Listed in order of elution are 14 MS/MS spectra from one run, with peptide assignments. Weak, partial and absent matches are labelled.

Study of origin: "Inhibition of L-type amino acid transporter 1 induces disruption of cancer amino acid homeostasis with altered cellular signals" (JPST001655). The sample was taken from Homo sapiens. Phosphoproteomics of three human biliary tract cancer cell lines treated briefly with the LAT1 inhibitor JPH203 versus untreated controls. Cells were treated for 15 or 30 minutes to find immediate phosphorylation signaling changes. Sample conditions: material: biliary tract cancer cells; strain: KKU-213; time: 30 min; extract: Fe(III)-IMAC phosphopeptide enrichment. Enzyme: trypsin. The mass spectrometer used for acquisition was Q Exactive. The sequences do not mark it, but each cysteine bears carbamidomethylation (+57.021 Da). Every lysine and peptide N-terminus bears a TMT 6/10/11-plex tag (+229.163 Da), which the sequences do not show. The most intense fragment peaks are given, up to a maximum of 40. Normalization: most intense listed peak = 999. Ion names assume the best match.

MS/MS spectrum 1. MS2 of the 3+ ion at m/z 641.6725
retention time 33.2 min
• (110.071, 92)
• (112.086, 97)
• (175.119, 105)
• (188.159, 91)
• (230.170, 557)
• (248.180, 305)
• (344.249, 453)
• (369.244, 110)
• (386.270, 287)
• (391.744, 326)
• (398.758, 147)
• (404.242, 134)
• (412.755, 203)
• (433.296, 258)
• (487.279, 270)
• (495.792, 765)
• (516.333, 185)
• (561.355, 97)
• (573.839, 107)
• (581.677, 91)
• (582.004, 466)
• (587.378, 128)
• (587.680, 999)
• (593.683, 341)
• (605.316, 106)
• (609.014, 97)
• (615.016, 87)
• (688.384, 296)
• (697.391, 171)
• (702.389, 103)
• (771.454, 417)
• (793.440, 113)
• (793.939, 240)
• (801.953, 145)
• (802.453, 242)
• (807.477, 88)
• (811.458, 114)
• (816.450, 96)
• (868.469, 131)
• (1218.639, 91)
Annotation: y2 433.30, b1 386.27, b6 2+ 412.76, y3-CH4SO 516.33, y6-CH4SO 771.45, b6-NH3 807.48, b6-NH3 2+ 404.24, b8-H3PO4 2+ 495.79, parent-H3PO4 3+ 609.01, imm(R-NH3) 112.09, intact tag 230.17
Leading candidate: RPAGGRPS(+79.97)PSAM(+15.99)GK 0.90
Modifications: phosphorylation on S8 and oxidation on M12
Chemical formula: C72[13C]8H138N23[15N]2O25PS
Error: -0.3 ppm
Bonds covered: 3 of 13
Protein: La-related protein 4B (LARP4B, Q92615)

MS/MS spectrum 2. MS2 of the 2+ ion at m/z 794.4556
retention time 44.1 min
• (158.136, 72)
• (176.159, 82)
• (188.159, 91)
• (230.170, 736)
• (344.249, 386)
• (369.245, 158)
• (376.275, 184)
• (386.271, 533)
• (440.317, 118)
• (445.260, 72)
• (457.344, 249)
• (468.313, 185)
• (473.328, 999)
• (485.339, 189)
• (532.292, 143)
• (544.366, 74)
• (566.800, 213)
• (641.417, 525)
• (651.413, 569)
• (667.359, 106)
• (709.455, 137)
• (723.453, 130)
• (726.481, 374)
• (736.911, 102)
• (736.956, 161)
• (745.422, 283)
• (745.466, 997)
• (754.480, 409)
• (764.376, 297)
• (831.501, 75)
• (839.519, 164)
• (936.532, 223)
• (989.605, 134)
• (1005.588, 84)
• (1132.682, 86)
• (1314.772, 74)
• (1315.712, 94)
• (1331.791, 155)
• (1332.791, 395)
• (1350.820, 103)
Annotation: y1 376.28, y2 473.33, y3 544.37, y4 641.42, y6 839.52, b1 386.27, b2 485.34, y8-H3PO4 1005.59, b2-NH3 468.31, b4-H3PO4 651.41, a2 457.34, parent-H3PO4 2+ 745.47, intact tag 230.17
Leading candidate: RVPS(+79.97)PTPAPK 0.98
Modifications: phosphorylation on S4
Chemical formula: C63[13C]8H121N16[15N]2O20P
Error: +1.0 ppm
Bonds covered: 7 of 9
Protein: Serine/arginine repetitive matrix protein 2 (SRRM2, Q9UQ35)

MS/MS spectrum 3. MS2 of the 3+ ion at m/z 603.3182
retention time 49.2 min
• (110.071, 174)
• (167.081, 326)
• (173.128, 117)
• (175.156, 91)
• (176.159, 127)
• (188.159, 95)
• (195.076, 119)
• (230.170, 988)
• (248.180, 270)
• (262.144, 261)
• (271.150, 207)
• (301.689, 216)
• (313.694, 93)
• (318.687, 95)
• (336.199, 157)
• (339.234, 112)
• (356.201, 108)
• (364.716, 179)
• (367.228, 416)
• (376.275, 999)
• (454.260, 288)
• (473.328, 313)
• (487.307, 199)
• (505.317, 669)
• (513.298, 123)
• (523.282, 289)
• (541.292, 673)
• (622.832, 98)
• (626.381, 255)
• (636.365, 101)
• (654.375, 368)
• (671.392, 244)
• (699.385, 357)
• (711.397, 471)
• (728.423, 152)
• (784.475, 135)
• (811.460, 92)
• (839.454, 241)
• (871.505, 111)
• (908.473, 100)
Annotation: y1 376.28, y2 505.32, y3 2+ 301.69, b1 367.23, b2 454.26, b3 541.29, b3 2+ 271.15, b4 654.38, b5 711.40, b5 2+ 356.20, b6 839.45, y2-H2O 487.31, y4-H3PO4 671.39, y4-H3PO4 2+ 336.20, y5-H3PO4 784.48, y6-H3PO4 871.51, b3-H2O 523.28, b3-H2O 2+ 262.14, b4-H2O 636.37, b4-H2O 2+ 318.69, b7-H2O 908.47, a1 339.23, a3 513.30, a4 626.38, a6 811.46, imm(H) 110.07, intact tag 230.17
Leading candidate: HSSLGQSLS(+79.97)PEK 0.99
Modifications: phosphorylation on S9
Chemical formula: C69[13C]8H129N18[15N]2O27P
Error: +2.5 ppm
Bonds covered: 9 of 11
Protein: Retroelement silencing factor 1 (RESF1, Q9HCM1)

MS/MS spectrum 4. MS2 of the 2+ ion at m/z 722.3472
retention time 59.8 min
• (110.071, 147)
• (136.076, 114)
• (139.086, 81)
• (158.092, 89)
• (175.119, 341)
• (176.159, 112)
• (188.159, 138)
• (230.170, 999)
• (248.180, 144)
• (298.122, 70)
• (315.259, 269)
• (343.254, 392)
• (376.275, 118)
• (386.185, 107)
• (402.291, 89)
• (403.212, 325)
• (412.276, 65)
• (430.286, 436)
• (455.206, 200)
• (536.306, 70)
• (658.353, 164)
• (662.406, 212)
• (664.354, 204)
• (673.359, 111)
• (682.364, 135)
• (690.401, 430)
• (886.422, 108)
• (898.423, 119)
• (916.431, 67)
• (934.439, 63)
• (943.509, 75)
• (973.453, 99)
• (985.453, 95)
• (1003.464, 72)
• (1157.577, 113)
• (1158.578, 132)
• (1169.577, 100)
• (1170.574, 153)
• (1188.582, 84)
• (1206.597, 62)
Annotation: y1 175.12, y3 403.21, b1 343.25, b2 430.29, b4 690.40, y1-NH3 158.09, y3-NH3 386.19, y8-H3PO4 916.43, y9-H3PO4 1003.46, b2-H2O 412.28, b7-H3PO4 943.51, a1 315.26, a2 402.29, a4 662.41, parent-H3PO4 2+ 673.36, imm(Y) 136.08, intact tag 230.17
Leading candidate: LSPYPSS(+79.97)PMR 0.85; alternatively LSPYPS(+79.97)SPMR 0.15
Too few site-determining ions to place the modification firmly.
Modifications: phosphorylation on S7
Chemical formula: C58[13C]4H100N14[15N]O20PS
Error: -2.3 ppm
Bonds covered: 5 of 9
Protein: WD repeat-containing protein 47 (WDR47, O94967)

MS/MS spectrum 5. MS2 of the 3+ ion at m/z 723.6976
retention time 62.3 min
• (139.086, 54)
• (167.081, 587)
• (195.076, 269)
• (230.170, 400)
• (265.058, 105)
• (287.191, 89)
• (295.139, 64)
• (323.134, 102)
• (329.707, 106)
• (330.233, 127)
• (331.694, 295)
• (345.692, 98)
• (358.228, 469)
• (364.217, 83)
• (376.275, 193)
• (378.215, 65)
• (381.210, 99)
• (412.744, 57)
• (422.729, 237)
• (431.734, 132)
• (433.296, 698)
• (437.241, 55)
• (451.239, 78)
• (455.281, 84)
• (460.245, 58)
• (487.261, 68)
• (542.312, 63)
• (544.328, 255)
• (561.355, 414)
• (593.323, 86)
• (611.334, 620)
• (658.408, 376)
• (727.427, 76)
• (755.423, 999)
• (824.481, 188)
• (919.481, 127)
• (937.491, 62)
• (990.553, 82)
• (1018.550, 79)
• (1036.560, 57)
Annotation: y1 376.28, y2 433.30, y3 561.36, y4 658.41, y4 2+ 329.71, b1 287.19, b2 358.23, b3 455.28, b4 542.31, y3-NH3 544.33, y5-H3PO4 727.43, y5-H3PO4 2+ 364.22, y6-H3PO4 824.48, y6-H3PO4 2+ 412.74, b5-H3PO4 611.33, b9-H3PO4 937.49, b10-H3PO4 1036.56, a2 330.23, internal S(+79.97)P 265.06, intact tag 230.17
Leading candidate: GAPSS(+79.97)PATGVLPS(+79.97)PQGK 0.95
Modifications: phosphorylation on S5 and phosphorylation on S13
Chemical formula: C83[13C]8H153N21[15N]2O33P2
Error: +1.1 ppm
Bonds covered: 8 of 16
Protein: Nucleoporin NUP188 (NUP188, Q5SRE5)

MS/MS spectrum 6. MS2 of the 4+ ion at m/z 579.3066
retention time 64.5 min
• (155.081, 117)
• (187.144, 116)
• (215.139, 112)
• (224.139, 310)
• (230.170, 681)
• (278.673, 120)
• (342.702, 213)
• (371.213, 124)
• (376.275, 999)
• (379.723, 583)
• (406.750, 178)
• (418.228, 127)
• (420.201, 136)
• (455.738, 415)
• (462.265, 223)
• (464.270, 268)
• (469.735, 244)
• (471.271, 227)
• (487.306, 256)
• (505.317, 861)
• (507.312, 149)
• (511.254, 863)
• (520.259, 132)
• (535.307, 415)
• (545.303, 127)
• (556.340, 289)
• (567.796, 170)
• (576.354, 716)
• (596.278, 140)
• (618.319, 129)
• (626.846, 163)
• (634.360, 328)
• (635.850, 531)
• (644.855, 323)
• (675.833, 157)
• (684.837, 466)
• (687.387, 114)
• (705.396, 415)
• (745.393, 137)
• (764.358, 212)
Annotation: y1 376.28, y2 505.32, y3 576.35, y4 705.40, b5 2+ 420.20, b6 2+ 469.74, b7 2+ 520.26, b10 2+ 684.84, y2-H2O 487.31, y4-H2O 687.39, b3-H3PO4 556.34, b3-H3PO4 2+ 278.67, b4-H2O 764.36, b4-H3PO4 2+ 342.70, b5-H3PO4 2+ 371.21, b7-H3PO4 2+ 471.27, b7-H2O 2+ 511.25, b8-H2O 2+ 567.80, b9-H2O 2+ 618.32, b10-H3PO4 2+ 635.85, b10-H2O 2+ 675.83, internal TL-CO 187.14, internal TL 215.14, intact tag 230.17
Leading candidate: RS(+79.97)TQGVTLTDLQEAEK 0.50; alternatively RST(+79.97)QGVTLTDLQEAEK 0.45
Too few site-determining ions to place the modification firmly.
Protein: Protein phosphatase 1 regulatory subunit 12A (PPP1R12A, O14974)

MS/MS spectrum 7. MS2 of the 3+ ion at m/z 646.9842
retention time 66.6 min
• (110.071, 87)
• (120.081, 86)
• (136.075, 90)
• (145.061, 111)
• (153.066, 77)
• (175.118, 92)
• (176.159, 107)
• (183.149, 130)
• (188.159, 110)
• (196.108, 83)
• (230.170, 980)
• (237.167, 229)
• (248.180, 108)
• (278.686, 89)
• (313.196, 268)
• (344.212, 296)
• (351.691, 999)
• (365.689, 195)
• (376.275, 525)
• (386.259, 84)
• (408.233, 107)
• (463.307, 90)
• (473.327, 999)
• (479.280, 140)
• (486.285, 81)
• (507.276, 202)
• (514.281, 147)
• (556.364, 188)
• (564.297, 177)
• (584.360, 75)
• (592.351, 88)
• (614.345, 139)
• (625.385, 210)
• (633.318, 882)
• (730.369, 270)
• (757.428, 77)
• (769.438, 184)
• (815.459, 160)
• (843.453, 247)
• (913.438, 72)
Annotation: y1 376.28, y2 473.33, y2 2+ 237.17, b1 344.21, b2 507.28, b3 564.30, y3-H3PO4 556.36, y3-H3PO4 2+ 278.69, b4-H3PO4 633.32, b5-H3PO4 730.37, b6-H3PO4 843.45, a2 479.28, internal SG 145.06, imm(Y) 136.08, intact tag 230.17
Leading candidate: NYGS(+79.97)PLISGST(+79.97)PK 0.95
Modifications: phosphorylation on S4 and phosphorylation on T11
Chemical formula: C74[13C]8H135N17[15N]2O30P2
Error: +0.1 ppm
Bonds covered: 5 of 12
Protein: Mediator of RNA polymerase II transcription subunit 1 (MED1, Q15648)

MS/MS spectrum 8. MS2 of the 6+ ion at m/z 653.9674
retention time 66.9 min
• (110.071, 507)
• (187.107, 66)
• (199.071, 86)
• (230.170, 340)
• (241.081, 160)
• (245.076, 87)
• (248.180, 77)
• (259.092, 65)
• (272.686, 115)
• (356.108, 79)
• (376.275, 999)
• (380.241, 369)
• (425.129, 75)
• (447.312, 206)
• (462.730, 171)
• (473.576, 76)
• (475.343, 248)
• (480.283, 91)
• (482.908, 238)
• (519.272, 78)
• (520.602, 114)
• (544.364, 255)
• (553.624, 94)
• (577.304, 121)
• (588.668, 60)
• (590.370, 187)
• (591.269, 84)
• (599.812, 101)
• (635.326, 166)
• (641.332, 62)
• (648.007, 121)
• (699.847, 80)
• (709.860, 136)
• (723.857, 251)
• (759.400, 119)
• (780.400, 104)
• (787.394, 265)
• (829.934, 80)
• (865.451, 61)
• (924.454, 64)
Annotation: y1 376.28, y2 475.34, y3 590.37, b4 591.27, b6 787.39, b7 924.45, b7 2+ 462.73, b8 2+ 519.27, b12 2+ 723.86, b12 3+ 482.91, b13 2+ 780.40, b13 3+ 520.60, b14 2+ 829.93, b14 3+ 553.62, b15 2+ 865.45, b15 3+ 577.30, a6 759.40, internal EE-H2O 241.08, internal ED 245.08, internal EE 259.09, imm(H) 110.07, intact tag 230.17
Leading candidate: CGSGPVHISGQHLVAVEEDAES(+79.97)EDEEEEDVK 0.90
Modifications: phosphorylation on S22
Chemical formula: C154[13C]8H255N40[15N]2O66PS
Error: +1.3 ppm
Bonds covered: 11 of 30
Protein: Nucleophosmin (NPM1, P06748)

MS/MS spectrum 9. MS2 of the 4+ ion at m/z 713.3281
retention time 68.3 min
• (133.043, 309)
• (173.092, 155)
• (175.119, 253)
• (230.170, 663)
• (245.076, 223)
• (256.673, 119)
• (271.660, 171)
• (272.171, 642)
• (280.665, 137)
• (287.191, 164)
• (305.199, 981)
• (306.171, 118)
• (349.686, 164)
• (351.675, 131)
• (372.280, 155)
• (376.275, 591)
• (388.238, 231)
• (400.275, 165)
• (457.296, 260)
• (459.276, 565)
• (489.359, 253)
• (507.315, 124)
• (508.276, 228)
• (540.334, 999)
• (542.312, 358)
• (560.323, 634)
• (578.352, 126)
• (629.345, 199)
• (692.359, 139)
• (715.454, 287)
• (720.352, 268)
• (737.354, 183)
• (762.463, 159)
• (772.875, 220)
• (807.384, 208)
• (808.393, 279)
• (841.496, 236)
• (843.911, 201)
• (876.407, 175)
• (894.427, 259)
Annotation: y1 175.12, y2 272.17, b2 388.24, b3 459.28, b4 560.32, b5 720.35, b6 807.38, y13-H3PO4 2+ 737.35, y14-H3PO4 2+ 772.88, y15-H3PO4 2+ 808.39, y16-H3PO4 2+ 843.91, b4-H2O 542.31, b7-H2O 876.41, a5 692.36, imm(C(cam)) 133.04, intact tag 230.17
Leading candidate: ASATCSSATAAASSGLEEWTSRS(+79.97)PR 0.80; alternatively ASATCSSATAAASSGLEEWTS(+79.97)RSPR 0.05; alternatively none of these 0.15
Too few site-determining ions to place the modification firmly.
Protein: OTU domain-containing protein 5 (OTUD5, Q96G74)

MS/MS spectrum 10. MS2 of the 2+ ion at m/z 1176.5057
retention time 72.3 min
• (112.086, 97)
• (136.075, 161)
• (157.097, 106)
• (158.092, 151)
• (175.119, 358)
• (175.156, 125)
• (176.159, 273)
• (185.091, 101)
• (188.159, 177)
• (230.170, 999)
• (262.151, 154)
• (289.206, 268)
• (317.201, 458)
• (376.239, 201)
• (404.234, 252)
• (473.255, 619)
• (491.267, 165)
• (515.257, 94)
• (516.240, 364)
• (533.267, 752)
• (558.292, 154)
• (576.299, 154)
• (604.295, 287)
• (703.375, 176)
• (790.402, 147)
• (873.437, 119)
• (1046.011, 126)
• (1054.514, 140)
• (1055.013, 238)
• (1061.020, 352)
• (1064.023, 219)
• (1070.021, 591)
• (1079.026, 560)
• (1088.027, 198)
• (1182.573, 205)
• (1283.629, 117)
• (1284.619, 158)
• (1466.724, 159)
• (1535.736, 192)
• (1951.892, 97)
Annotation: y1 175.12, y2 262.15, y5 533.27, y7 703.38, y8 790.40, y10 1054.51, y12 1182.57, y13 1283.63, b1 317.20, b2 404.23, b3 491.27, y1-NH3 158.09, y5-H2O 515.26, y5-NH3 516.24, y9-H2O 873.44, b3-H2O 473.26, b4-H2O 604.30, a1 289.21, a2 376.24, internal PS-CO 157.10, internal PS 185.09, imm(R-NH3) 112.09, imm(Y) 136.08, intact tag 230.17
Leading candidate: SSSMS(+79.97)S(+79.97)LTGAYTSGIPSSSR 0.65; alternatively SSS(+79.97)MS(+79.97)SLTGAYTSGIPSSSR 0.15; alternatively SSS(+79.97)MSS(+79.97)LTGAYTSGIPSSSR 0.10; alternatively SSSMS(+79.97)SLT(+79.97)GAYTSGIPSSSR 0.05
Too few site-determining ions to place the modification firmly.
Protein: Nuclear envelope pore membrane protein POM 121C (POM121C, A8CG34)

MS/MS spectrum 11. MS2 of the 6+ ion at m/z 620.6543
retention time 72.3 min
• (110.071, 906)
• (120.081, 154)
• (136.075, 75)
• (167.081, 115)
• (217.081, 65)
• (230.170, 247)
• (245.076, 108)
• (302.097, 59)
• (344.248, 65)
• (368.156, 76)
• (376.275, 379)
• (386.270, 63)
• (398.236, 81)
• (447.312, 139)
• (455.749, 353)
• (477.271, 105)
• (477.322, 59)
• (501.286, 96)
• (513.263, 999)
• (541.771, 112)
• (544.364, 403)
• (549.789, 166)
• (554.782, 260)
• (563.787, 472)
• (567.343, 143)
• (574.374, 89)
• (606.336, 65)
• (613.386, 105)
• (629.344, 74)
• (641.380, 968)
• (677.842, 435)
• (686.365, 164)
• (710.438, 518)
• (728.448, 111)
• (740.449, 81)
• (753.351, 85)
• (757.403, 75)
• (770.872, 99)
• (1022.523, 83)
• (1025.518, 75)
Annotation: y1 376.28, y2 447.31, y3 544.36, b1 386.27, b5 2+ 398.24, b6 2+ 455.75, b7 1025.52, b7 2+ 513.26, b8 2+ 563.79, b10 2+ 677.84, b12 2+ 770.87, y4-H3PO4 613.39, y5-H3PO4 710.44, b3-NH3 567.34, b8-H2O 2+ 554.78, internal DT 217.08, internal DE 245.08, internal DEG 302.10, internal TEH 368.16, imm(H) 110.07, intact tag 230.17
Leading candidate: RPTPNDDTLDEGVGLVHSNIATEHIPS(+79.97)PAK 0.85; alternatively none of these 0.15
Modifications: phosphorylation on S27
Chemical formula: C152[13C]8H259N42[15N]2O55P
Error: +1.4 ppm
Bonds covered: 10 of 29
Protein: Hydroxymethylglutaryl-CoA synthase, cytoplasmic (HMGCS1, Q01581)

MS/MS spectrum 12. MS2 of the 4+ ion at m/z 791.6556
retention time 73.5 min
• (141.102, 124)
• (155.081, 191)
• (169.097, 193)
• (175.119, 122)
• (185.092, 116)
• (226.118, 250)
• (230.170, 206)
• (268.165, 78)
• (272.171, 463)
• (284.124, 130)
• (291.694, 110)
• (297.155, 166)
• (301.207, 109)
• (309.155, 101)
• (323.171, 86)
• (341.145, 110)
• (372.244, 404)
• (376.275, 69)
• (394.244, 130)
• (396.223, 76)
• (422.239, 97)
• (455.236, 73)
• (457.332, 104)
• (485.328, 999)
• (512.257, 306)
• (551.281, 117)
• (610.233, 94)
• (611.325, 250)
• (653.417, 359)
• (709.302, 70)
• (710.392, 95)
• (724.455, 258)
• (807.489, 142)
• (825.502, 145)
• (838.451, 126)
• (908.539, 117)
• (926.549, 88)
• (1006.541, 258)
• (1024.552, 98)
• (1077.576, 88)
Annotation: y1 175.12, y2 272.17, y6 610.23, y7 709.30, b1 301.21, b2 372.24, b3 485.33, b5 653.42, b6 724.46, b7 825.50, b8 926.55, y5-H3PO4 455.24, y6-H3PO4 512.26, y7-H3PO4 611.33, y8-H3PO4 710.39, y10-H3PO4 838.45, y12-H3PO4 1006.54, y13-H3PO4 1077.58, b7-H2O 807.49, b8-H2O 908.54, a3 457.33, internal PA-CO 141.10, internal PG 155.08, internal PA 169.10, internal AGP 226.12, internal PGL 268.17, internal PAD 284.12, internal AGPA 297.16, internal PGPG 309.16, internal GPAD 341.15, internal PAGAV 396.22, internal PGPGL 422.24, internal PGPGLE 551.28, intact tag 230.17
Leading candidate: AALPAATTPGPGLETAGPADAPAGAVVGGGS(+79.97)PR 0.99
Modifications: phosphorylation on S31
Chemical formula: C131[13C]4H221N37[15N]O47P
Error: +0.6 ppm
Bonds covered: 11 of 32
Protein: D site-binding protein (DBP, Q10586)

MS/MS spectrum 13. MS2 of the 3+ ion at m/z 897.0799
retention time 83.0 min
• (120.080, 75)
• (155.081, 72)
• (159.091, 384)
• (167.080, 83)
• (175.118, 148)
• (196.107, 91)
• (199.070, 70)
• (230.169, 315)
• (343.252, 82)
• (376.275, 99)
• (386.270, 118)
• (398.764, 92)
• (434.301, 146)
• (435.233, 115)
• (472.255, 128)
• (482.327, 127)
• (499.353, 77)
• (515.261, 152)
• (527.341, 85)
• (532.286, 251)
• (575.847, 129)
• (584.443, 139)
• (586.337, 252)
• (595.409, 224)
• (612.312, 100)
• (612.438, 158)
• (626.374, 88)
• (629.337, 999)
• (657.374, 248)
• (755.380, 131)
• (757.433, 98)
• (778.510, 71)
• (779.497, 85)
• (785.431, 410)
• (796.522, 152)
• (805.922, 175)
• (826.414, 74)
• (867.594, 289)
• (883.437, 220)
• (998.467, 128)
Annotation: y1 175.12, y3 435.23, y4 532.29, y5 629.34, b1 386.27, b2 499.35, b3 612.44, b5 796.52, b5 2+ 398.76, y4-NH3 515.26, y5-NH3 612.31, y7-H3PO4 755.38, y8-H3PO4 826.41, y10-H3PO4 998.47, b2-NH3 482.33, b3-NH3 595.41, b5-H2O 778.51, b5-NH3 779.50, b8-H3PO4 2+ 575.85, b12-H3PO4 2+ 805.92, a3 584.44, imm(W) 159.09, intact tag 230.17
Leading candidate: RLLPSVWS(+79.97)ESEDGAGS(+79.97)PPPYR 0.95
Modifications: phosphorylation on S8 and phosphorylation on S16
Chemical formula: C110[13C]4H176N29[15N]O41P2
Error: -0.4 ppm
Bonds covered: 8 of 20
Protein: Methyl-CpG-binding domain protein 1 (MBD1, Q9UIS9)

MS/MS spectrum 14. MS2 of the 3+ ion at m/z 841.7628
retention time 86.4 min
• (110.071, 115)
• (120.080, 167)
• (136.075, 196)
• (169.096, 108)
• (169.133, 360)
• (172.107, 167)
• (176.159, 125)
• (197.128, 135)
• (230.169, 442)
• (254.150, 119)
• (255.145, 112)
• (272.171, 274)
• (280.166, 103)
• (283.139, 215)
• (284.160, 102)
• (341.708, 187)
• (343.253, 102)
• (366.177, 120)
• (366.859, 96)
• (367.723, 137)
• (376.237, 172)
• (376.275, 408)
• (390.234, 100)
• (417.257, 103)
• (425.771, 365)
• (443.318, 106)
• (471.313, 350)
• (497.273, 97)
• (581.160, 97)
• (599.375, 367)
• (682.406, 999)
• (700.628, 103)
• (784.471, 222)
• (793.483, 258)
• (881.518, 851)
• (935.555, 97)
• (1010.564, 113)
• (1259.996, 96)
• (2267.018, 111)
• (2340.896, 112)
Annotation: y2 272.17, y7 784.47, y8 881.52, y9 1010.56, b1 343.25, b3 471.31, b4 599.38, y2-NH3 255.15, y9-NH3 2+ 497.27, b5-H3PO4 682.41, b8-H3PO4 935.56, a3 443.32, internal PV-CO 169.13, internal PV 197.13, internal PVG 254.15, internal PGQ 283.14, intact tag 230.17
Leading candidate: LGAQT(+79.97)PVGVS(+79.97)TLEPGQTLLPR 0.60; alternatively LGAQT(+79.97)PVGVST(+79.97)LEPGQTLLPR 0.30
Too few site-determining ions to place the modification firmly.
Protein: FERM, ARHGEF and pleckstrin domain-containing protein 2 (FARP2, O94887)